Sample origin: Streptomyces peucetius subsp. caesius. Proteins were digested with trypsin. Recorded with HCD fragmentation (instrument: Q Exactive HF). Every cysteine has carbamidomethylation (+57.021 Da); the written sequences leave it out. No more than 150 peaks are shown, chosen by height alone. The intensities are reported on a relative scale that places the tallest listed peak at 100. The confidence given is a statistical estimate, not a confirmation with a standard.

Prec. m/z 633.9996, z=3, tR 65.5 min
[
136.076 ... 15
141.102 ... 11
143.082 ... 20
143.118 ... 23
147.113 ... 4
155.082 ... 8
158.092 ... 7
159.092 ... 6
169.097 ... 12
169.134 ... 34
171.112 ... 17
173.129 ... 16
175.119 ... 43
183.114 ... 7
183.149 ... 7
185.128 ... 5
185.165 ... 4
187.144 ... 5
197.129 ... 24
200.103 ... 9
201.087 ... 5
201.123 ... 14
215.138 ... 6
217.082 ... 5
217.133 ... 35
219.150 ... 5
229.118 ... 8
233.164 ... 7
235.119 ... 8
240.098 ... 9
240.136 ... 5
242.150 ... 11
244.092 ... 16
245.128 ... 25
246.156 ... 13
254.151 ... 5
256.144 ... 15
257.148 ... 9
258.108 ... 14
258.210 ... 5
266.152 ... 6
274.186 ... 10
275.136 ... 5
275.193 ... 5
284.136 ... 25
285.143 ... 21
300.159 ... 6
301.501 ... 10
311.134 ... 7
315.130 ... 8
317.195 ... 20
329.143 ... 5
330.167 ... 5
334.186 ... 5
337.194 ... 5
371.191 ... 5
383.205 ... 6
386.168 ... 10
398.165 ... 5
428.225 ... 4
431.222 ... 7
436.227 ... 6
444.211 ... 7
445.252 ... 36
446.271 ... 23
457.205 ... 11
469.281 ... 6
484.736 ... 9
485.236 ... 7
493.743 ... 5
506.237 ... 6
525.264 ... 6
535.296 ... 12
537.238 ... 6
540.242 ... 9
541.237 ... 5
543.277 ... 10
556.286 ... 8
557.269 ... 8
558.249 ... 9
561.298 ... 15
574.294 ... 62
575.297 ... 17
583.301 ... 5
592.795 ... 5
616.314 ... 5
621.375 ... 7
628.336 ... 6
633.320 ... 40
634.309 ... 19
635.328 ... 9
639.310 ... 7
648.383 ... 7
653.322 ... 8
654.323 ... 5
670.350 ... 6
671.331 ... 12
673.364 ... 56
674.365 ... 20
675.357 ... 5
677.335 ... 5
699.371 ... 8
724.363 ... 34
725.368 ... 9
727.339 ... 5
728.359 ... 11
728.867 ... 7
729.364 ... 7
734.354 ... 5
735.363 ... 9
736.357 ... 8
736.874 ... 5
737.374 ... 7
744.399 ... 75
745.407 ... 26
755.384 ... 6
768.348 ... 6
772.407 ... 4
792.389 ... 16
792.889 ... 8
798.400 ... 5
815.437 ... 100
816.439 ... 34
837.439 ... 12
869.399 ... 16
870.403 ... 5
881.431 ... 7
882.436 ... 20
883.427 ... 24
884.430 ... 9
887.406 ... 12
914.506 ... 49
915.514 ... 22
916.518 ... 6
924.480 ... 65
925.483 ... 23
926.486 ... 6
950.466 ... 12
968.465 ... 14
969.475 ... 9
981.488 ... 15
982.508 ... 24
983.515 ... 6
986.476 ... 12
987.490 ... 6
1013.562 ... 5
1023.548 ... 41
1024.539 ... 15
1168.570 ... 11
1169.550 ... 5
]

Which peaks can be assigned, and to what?
175.119 = y1 +R, 246.156 = y2 +A, 317.195 = y3 +A, 445.252 = y4 +Q, 574.294 = y5 +E, 673.364 = y6 +V, 744.399 = y7 +A, 815.437 = y8 +A, 914.506 = y9 +V, 143.082 = b2 +AA, 258.108 = b3 +D, 386.168 = b4 +Q, 457.205 = b5 +A, 558.249 = b6 +T, 671.331 = b7 +L, 887.406 = b9 +DT, 986.476 = b10 +V, 158.092 = y1-17, 428.225 = y4-17, 556.286 = y5-18, 557.269 = y5-17, 240.098 = b3-18, 540.242 = b6-18, 653.322 = b7-18, 768.348 = b8-18, 869.399 = b9-18, 968.465 = b10-18, 143.118 = int VA-28, 171.112 = int VA, 173.129 = int TV-28, 183.114 = int TV-18, 187.144 = int TL-28, 197.129 = int TL-18, 200.103 = int QA, 201.123 = int TV, 215.138 = int TL, 217.082 = int DT, 229.118 = int LD, 242.150 = int VAA, 244.092 = int DQ, 315.130 = int ADQ, 330.167 = int TLD, 371.191 = int AAVE, 575.297 = y5 isotope, 654.323 = b7-18 isotope, 674.365 = y6 isotope, 745.407 = y7 isotope, 816.439 = y8 isotope, 870.403 = b9-18 isotope, 915.514 = y9 isotope, 916.518 = y9 2nd isotope, 969.475 = b10-18 isotope

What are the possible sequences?
AADQATLDTVVAAVEQAAR
P(correct): 99%

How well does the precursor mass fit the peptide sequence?
The deviation from the calculated m/z of 633.9972 is +3.8 ppm.